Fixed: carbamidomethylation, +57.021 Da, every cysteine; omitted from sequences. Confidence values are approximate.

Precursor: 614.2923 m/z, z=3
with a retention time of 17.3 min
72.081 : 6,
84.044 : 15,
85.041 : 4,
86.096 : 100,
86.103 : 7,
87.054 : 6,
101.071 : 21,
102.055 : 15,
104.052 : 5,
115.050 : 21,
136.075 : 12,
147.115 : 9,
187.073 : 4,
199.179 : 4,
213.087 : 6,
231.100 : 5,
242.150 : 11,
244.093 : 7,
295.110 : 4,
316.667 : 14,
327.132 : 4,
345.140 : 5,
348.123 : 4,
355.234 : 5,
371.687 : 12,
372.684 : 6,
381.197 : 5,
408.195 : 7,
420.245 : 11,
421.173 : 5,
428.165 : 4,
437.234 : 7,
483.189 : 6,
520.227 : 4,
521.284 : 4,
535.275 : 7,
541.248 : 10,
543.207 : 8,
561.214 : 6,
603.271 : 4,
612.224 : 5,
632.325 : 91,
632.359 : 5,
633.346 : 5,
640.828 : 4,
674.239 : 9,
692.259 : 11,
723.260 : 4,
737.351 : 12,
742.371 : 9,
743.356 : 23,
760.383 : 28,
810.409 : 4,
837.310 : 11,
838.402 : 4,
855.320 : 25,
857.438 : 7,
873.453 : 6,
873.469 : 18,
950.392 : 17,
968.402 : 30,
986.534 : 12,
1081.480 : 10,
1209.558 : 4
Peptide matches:
1) GGETSEMYLIQPDSSVK: 99%
Mods: none; Elemental formula: C78H125N19O30S; Matched intensity: 82%; Backbone bonds with an ion: 12 of 16; Source protein: Fibrinogen beta chain (FGB, P02675); Measured neutral mass: 1839.855 Da; Residues the ladder does not order: S5-E6, S14-V16
Fragment matches: 72.08 -> immonium V; 84.04 -> immonium E-H2O; 86.10 -> immonium L/I; 87.05 -> a2; 101.07 -> immonium Q; 102.06 -> immonium E; 104.05 -> immonium M; 115.05 -> b2; 136.08 -> immonium Y; 147.12 -> y1; 213.09 -> internal PD; 242.15 -> internal IQ; 244.09 -> b3; 295.11 -> internal MY; 316.67 -> y6^2; 327.13 -> b4-H2O; 345.14 -> b4; 348.12 -> internal SEM; 355.23 -> internal LIQ; 371.69 -> y7-H2O^2; 408.20 -> internal MYL; 420.25 -> y4; 437.23 -> y8^2; 535.28 -> y5; 543.21 -> b6-H2O; 561.21 -> b6; 632.33 -> y6; 640.83 -> y11^2; 674.24 -> b7-H2O; 692.26 -> b7; 742.37 -> y7-H2O; 743.36 -> y7-NH3; 760.38 -> y7; 837.31 -> b8-H2O; 855.32 -> b8; 873.47 -> y8; 950.39 -> b9-H2O; 968.40 -> b9; 1081.48 -> b10; 1209.56 -> b11

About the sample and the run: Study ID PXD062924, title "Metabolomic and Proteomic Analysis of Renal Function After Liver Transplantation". Organism: Homo sapiens. The peptides result from digestion with trypsin. Peptide fragmentation: CID.